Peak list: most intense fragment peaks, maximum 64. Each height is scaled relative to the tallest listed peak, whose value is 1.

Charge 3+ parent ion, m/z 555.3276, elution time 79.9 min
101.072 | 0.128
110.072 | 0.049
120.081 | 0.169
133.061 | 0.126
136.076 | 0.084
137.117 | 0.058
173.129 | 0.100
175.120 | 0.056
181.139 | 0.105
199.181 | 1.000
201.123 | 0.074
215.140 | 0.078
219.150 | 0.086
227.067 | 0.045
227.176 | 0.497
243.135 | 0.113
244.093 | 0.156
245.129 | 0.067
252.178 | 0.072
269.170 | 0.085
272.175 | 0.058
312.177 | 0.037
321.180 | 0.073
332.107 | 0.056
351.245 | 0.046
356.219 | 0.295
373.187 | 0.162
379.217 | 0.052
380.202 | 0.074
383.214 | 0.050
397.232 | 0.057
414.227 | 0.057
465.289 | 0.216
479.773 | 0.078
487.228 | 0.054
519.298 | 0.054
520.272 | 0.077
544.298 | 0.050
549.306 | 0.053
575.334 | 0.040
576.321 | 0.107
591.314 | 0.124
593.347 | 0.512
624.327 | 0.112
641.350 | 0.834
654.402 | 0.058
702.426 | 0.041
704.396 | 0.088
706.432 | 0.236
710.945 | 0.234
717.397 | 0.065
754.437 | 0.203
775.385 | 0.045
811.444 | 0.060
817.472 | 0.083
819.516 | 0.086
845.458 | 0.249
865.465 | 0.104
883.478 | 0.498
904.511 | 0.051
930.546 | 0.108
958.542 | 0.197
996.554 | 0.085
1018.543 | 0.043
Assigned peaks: immonium Q 101.072, y1 181.139, b2-NH3 227.067, b2 244.093, y2 252.178, y3 351.245, b7-H2O(2+) 414.227, y4 465.289, b8(2+) 479.773, b4 519.298, y5-NH3 576.321, y5 593.347, y11(2+) 654.402, y12-NH3(2+) 702.426, y6 706.432, y12(2+) 710.945, b6 717.397, y7 819.516, b7 845.458, y8-NH3 930.546, b8 958.542
Possible sequences:
  DQLR[+6.0201]PTQLLQNVAR[+6.0201] - high
Chemical formula: C58[13C]12H122N24O22; Precursor mass error: +2.5 ppm; Share of listed intensity explained: 32%; Bond coverage: 11 of 13; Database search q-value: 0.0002; Source protein: Myoferlin (MYOF, Q9NZM1); Position in protein: 1669-1682; Organism: Homo sapiens; Observed mass: 1662.961 Da; Residues whose order the peaks leave open: D1-Q2, P5-T6

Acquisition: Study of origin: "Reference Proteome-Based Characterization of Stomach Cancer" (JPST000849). Sample from Homo sapiens. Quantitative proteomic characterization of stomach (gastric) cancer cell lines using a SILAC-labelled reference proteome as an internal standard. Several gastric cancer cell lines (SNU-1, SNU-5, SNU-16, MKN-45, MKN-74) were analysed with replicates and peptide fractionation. The sample: strain: SNU-1; material: cells; health: stomach cancer; fraction: fraction 7. The digestion used trypsin. The spectra come from Q Exactive, and fragmentation was by HCD.